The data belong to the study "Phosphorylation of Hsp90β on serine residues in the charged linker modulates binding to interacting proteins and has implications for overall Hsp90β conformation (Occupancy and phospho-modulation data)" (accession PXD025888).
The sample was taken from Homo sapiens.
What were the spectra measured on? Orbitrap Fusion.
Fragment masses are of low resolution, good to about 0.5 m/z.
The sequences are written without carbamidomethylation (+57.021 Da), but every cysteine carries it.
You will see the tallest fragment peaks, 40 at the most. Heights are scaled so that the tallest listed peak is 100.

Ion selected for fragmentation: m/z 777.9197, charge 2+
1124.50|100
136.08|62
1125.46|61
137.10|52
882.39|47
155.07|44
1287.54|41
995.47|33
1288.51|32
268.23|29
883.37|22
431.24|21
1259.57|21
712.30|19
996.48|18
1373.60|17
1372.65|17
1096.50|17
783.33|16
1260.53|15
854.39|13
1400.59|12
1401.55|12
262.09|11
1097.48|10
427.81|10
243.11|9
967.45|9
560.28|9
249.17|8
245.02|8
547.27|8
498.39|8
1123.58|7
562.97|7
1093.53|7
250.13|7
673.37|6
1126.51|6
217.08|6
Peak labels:
155.07  y1
268.23  y2
431.24  y3
560.28  y4
673.37  y5
712.30  b6
783.33  b7
882.39  b8
995.47  b9
498.39  b9²⁺
1124.50  b10
562.97  b10²⁺
1287.54  b11
1400.59  b12
854.39  a8
967.45  a9
1096.50  a10
1259.57  a11
1372.65  a12
136.08  immonium Y
883.37  b8 13C
996.48  b9 13C
1125.46  b10 13C
1288.51  b11 13C
1401.55  b12 13C
Best candidate: GMLR[+10.0083]EDAVLEYLK[+8.0142] 99%
Mods: a heavy SILAC label on R4 and a heavy SILAC label on K13 | Chemical formula: C56[13C]12H113N11[15N]6O21S | Precursor error: +0.4 ppm | Protein: Moesin (MSN, P26038) | Organism: Homo sapiens